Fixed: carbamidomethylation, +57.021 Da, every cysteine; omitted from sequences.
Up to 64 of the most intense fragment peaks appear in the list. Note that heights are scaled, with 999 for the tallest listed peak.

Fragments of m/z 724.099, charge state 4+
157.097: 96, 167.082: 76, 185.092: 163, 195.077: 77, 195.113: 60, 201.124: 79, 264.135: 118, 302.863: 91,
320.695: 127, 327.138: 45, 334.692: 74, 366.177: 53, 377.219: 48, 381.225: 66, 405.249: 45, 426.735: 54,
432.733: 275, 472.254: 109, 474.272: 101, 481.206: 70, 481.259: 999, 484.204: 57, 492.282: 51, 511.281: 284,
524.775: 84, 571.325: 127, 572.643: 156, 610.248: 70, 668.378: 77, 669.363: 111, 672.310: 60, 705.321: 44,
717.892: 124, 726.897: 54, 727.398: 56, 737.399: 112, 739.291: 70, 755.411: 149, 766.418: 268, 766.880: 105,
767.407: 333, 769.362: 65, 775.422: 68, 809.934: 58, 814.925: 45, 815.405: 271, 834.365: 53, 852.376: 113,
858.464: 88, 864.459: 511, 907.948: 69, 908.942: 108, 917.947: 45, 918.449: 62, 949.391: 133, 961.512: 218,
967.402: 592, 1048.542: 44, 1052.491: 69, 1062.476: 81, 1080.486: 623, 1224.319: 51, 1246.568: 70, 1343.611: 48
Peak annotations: 381.225 [y3 +PHK], 767.407 [y7], 864.459 [y8 +P], 432.733 [y8^2+], 961.512 [y9 +P], 481.259 [y9^2+], 766.880 [y14^2+], 815.405 [y15^2+ +P], 366.177 [b3 +EVH], 481.206 [b4 +D], 610.248 [b5 +E], 852.376 [b7 +LE], 967.402 [b8 +D], 484.204 [b8^2+], 1080.486 [b9 +L], 472.254 [y9-H2O^2+], 669.363 [y13-H3PO4^2+], 717.892 [y14-H3PO4^2+], 766.418 [y15-H3PO4^2+], 809.934 [y16-H3PO4^2+], 858.464 [y17-H3PO4^2+], 705.321 [b6-H2O], 834.365 [b7-H2O], 949.391 [b8-H2O], 1062.476 [b9-H2O], 1246.568 [b11-H2O], 1343.611 [b12-H2O], 672.310 [b12-H2O^2+], 769.362 [b14-H2O^2+], 917.947 [b17-H3PO4^2+], 201.124 [a2], 1052.491 [a9], 157.097 [internal PS-CO], 167.082 [internal PS-H2O], 185.092 [internal PS], 195.113 [internal PP], 405.249 [internal PPPL], 918.449 [b17-H3PO4^2+ 13C]
Likeliest peptide: EVHDELEDLPSPPPPLS(+79.97)PPPTTSPHK [moderate]; or EVHDELEDLPS(+79.97)PPPPLSPPPTTSPHK [very low]
The peaks do not settle the modification site.
Protein match: Gephyrin (GPHN, Q9NQX3)
Observed mass: 2892.367 Da

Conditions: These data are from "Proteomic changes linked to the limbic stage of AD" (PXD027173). Species sampled: Homo sapiens. The sample was digested using trypsin. Setup: Q Exactive HF, HCD.